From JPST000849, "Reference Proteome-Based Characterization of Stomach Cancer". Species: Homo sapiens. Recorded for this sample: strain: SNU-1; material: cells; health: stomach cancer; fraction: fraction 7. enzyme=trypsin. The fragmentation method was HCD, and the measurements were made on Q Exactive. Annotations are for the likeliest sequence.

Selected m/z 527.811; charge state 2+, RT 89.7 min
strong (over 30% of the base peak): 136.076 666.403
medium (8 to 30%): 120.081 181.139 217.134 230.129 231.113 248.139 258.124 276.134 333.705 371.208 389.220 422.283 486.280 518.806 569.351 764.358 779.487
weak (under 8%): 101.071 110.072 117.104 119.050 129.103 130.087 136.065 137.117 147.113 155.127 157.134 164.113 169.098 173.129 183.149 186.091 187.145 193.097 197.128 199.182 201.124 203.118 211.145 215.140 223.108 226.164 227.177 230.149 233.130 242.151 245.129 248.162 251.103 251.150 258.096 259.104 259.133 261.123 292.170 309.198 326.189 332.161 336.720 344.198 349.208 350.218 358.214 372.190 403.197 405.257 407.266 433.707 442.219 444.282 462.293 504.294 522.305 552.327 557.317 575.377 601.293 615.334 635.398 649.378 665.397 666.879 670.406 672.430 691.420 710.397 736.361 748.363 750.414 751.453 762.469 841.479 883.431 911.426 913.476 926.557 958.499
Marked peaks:
ion	m/z
y1 +R[+6.0201]	181.139
y2 +Q	309.198
y3 +L	422.283
y4 +F	569.351
y5 +P	666.403
y5²⁺	333.705
y6 +L	779.487
y7 +F	926.557
b2 +QF	276.134
b3 +L	389.220
y1-NH3	164.113
y2-NH3	292.170
y3-NH3	405.257
y4-NH3	552.327
y5-NH3	649.378
b2-H2O	258.124
b3-H2O	371.208
b3-NH3	372.190
b5-H2O	615.334
a1	101.071
a2	248.139
prec-H2O²⁺	518.806
int. LP-CO	183.149
int. LP	211.145
int. PF-CO	217.134
int. LQ	242.151
int. PF	245.129
int. FLP	358.214
F immonium	120.081
Top candidate: QFLPFLQR[+6.0201]
Match confidence: very high, 99%
Mods: a heavy SILAC label on R8
Elemental formula: C45[13C]6H77N13O11
Monoisotopic mass: 1053.6067 Da
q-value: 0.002
Species: Homo sapiens
Residues the ladder does not order: none